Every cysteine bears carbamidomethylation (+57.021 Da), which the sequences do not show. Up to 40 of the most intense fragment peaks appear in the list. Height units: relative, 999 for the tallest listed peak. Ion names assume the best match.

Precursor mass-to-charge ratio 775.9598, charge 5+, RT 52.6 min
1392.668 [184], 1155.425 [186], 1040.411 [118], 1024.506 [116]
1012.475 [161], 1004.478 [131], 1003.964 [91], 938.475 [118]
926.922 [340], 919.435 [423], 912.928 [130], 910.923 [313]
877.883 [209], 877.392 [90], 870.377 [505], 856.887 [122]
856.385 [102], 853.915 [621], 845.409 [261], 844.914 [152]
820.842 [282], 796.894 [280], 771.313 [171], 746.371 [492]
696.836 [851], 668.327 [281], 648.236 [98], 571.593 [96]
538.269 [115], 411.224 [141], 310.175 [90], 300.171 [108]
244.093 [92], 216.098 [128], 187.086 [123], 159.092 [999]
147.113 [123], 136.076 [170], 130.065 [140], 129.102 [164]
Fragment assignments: y1 at 147.113, y2 at 310.175, y3 at 411.224, y5 at 668.327, y7 at 938.475, y8^2 at 538.269, y11 at 1392.668, y11^2 at 696.836, y12^2 at 746.371, y13^2 at 796.894, y14^2 at 853.915, y15^2 at 919.435, y16^2 at 1012.475, b5 at 648.236, b8 at 1040.411, b9 at 1155.425, b12^2 at 771.313, b13^2 at 820.842, b14^2 at 870.377, b15^2 at 926.922, y1-H2O at 129.102, y14-H2O^2 at 844.914, y14-NH3^2 at 845.409, y15-NH3^2 at 910.923, y16-NH3^2 at 1003.964, int. NT at 216.098, int. QD at 244.093, int. LW at 300.171, imm Y at 136.076, imm W at 159.092
Ranking:
* DEHEHTYQDKEEVVLWMNTVGPYHNRQETYK | 99%
Modifications: none; Formula: C170H247N47O56S; Monoisotopic mass: 3874.7646 Da; Precursor error: -0.5 ppm; Bonds covered: 18 of 30; From protein: Transmembrane 9 superfamily member 3 (TM9SF3, Q9HD45); Position in protein: 29-59; Residues whose order the peaks leave open: D1-H5, T6-Q8, K10-E12, G21-Y23, N25-R26, Q27-E28

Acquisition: The sample was sourced from Homo sapiens. Sample details: clinical group: histologically normal; time: fetal; material: ovary; extract: basic reversed-phase peptide fractionation; method: basic reversed-phase fractionation, LTQ Orbitrap Elite; fraction: 24. Fragmentation type: HCD.